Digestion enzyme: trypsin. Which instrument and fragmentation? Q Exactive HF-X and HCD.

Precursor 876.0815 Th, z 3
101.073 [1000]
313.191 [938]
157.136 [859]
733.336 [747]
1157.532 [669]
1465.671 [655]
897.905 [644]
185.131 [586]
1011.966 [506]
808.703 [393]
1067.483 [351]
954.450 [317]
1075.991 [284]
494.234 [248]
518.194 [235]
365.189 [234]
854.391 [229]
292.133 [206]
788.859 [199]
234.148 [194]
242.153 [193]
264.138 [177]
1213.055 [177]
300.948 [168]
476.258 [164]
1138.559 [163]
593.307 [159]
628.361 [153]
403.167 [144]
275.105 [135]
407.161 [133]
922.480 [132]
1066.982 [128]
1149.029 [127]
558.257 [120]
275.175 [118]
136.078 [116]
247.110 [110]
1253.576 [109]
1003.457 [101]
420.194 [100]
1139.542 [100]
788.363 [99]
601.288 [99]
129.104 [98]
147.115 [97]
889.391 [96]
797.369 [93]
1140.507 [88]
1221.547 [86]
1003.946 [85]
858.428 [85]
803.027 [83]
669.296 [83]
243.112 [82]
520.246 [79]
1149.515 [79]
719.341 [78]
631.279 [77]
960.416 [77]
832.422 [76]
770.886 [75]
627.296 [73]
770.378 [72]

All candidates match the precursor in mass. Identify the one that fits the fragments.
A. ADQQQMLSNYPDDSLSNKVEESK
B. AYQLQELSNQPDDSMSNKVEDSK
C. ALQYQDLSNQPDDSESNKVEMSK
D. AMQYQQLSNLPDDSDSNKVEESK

Best fit: C

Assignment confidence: 99%
Fragment assignments:
| m/z | ion |
|---|---|
| 101.073 | Imm-Q |
| 129.104 | y1-H2O |
| 136.078 | Imm-Y |
| 147.115 | y1 |
| 157.136 | a2 |
| 185.131 | b2 |
| 234.148 | y2 |
| 242.153 | int. LQ |
| 243.112 | int. NQ |
| 264.138 | int. QY-CO |
| 292.133 | int. QY |
| 313.191 | b3 |
| 365.189 | y3 |
| 407.161 | int. YQD |
| 420.194 | int. QYQ |
| 476.258 | b4 |
| 494.234 | y4 |
| 520.246 | int. YQDL |
| 593.307 | y5 |
| 627.296 | y11++ |
| 719.341 | b6 |
| 733.336 | y13++ |
| 788.363 | y14-H2O++ |
| 788.859 | y14-NH3++ |
| 797.369 | y14++ |
| 832.422 | b7 |
| 854.391 | y15++ |
| 889.391 | y16-NH3++ |
| 897.905 | y16++ |
| 922.480 | y8 |
| 954.450 | y17++ |
| 1003.457 | y18-NH3++ |
| 1011.966 | y18++ |
| 1066.982 | y19-H2O++ |
| 1067.483 | y19-NH3++ |
| 1075.991 | y19++ |
| 1138.559 | y10 |
| 1149.029 | y20-NH3++ |
| 1157.532 | y20++ |
| 1213.055 | y21-NH3++ |
| 1221.547 | y21++ |
| 1253.576 | y11 |
| 1465.671 | y13 |